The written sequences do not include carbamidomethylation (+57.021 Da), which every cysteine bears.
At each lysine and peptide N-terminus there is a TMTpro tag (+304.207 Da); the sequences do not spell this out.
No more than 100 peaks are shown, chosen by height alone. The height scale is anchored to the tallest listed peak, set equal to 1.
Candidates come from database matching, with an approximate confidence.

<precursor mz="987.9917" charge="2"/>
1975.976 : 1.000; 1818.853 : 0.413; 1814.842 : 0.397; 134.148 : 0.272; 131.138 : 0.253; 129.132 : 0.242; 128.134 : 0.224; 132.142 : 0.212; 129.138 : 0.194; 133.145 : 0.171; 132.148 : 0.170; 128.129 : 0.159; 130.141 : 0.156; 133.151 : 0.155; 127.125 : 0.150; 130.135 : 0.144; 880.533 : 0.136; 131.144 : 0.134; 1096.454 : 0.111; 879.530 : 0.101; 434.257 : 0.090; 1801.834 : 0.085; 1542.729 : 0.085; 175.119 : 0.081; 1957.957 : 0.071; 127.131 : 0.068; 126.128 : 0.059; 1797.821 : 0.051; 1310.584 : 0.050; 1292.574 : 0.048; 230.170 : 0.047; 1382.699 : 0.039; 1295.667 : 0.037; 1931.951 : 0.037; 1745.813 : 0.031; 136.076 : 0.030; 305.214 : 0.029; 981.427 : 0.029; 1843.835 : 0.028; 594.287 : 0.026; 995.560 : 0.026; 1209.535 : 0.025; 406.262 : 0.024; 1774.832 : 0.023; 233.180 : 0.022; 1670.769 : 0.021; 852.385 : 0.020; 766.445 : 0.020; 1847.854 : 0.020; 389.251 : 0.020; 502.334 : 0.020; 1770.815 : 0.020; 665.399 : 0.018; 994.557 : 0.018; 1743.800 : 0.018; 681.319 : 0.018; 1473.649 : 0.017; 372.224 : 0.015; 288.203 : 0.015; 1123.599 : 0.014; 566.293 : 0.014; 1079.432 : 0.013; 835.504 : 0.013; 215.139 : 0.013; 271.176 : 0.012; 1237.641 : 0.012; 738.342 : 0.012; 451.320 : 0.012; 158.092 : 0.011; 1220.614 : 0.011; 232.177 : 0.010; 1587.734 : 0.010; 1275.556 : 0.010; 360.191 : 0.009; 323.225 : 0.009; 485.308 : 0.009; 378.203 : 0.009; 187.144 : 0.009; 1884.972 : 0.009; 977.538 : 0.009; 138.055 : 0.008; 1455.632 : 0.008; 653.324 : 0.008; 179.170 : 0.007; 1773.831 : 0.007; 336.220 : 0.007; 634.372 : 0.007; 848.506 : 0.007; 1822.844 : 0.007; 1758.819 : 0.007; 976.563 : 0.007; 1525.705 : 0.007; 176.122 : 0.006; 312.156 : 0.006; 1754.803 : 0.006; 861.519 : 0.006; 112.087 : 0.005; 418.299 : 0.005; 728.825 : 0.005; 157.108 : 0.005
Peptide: ECSGNEDLTYLTLR (0.99)
Chemical formula: C77[13C]7H136N20[15N]2O30S; Mass error: -0.0 ppm; Bonds covered: 13 of 13; Protein match: Apolipoprotein B-100 (APOB, A0A9F3QUS3); Protein positions: 457-470; Order taken from the database: none
Explained peaks: imm(R-NH3) (112.087), reporter (126.128), reporter (127.125), reporter (127.131), reporter (128.129), reporter (128.134), reporter (129.132), reporter (129.138), reporter (130.135), reporter (130.141), reporter (131.138), reporter (131.144), reporter (132.142), reporter (132.148), reporter (133.145), reporter (133.151), reporter (134.148), imm(Y) (136.076), y_1-H2O (157.108), y_1-NH3 (158.092), y_1 (175.119), y_1 isotope (176.122), y_2-NH3 (271.176), y_2 (288.203), intact tag (305.214), int(LTY-H2O) (360.191), y_3-NH3 (372.224), int(LTY) (378.203), y_3 (389.251), a_1 (406.262), b_1 (434.257), y_4-NH3 (485.308), y_4 (502.334), a_2 (566.293), b_2 (594.287), a_3 (653.324), y_5 (665.399), b_3 (681.319), b_4 (738.342), y_6 (766.445), b_5 (852.385), y_7-H2O (861.519), y_7 (879.530), y_8-NH3 (977.538), b_6 (981.427), y_8 (994.557), b_7-NH3 (1079.432), b_7 (1096.454), y_9 (1123.599), b_8 (1209.535), y_10-NH3 (1220.614), y_10 (1237.641), b_9-H2O (1292.574), b_9 (1310.584), b_10-H2O (1455.632), b_10 (1473.649)

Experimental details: The sample originates from Python bivittatus. Recorded for this sample: material: heart ventricle tissue; mixed: pooled feeding timepoints (TMT multiplex). Peptides were generated by digestion with trypsin. The instrument used was Q Exactive HF-X. Fragment m/z values are singly charged equivalents where a charge could be assigned, and as recorded otherwise.